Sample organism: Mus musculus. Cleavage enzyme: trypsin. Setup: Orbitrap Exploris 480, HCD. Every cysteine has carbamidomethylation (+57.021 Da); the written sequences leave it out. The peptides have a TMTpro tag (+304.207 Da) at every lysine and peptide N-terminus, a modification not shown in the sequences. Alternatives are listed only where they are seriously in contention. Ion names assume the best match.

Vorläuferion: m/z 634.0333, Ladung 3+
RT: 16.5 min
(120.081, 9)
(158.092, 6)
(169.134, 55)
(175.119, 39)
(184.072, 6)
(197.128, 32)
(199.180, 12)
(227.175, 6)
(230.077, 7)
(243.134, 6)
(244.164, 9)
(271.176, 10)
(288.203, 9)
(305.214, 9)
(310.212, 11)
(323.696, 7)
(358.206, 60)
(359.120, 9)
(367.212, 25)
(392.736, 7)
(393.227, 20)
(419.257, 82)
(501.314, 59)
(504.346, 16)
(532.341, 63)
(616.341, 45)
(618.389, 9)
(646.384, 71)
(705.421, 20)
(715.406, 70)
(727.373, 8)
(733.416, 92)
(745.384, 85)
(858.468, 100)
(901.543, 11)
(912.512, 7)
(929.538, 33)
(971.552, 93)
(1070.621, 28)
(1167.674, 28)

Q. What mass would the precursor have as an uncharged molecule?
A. 1899.078 Da, found by subtracting 1.00728 from the m/z and multiplying the difference by 3.

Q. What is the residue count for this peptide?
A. Length: 14 residues.

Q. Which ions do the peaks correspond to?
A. y(7)+ = 858.468, y(8)+ = 971.552, b(4)+ = 733.416, y(6)+ = 745.384, b(1)+ = 419.257, b(3)+ = 646.384, b(4)-H2O+ = 715.406, b(2)+ = 532.341, y(4)+ = 501.314, internal-PV-CO = 169.134, y(5)+ = 616.341, y(1)+ = 175.119, b(6)+ = 929.538, internal-PV = 197.128, y(9)+ = 1070.621, y(10)+ = 1167.674, a(4)+ = 705.421, a(2)+ = 504.346, internal-LL-CO = 199.180, a(6)+ = 901.543, internal-PVL = 310.212, y(2)-NH3+ = 271.176, internal-EDN = 359.120, y(2)+ = 288.203, a(3)+ = 618.389, tag ion = 305.214, y(6)-H2O+ = 727.373, b(6)-NH3+ = 912.512, internal-DN = 230.077, internal-LE = 243.134, internal-LL = 227.175, y(1)-NH3+ = 158.092

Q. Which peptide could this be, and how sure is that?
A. NLNSPVLLEDNVLR, probability 0.99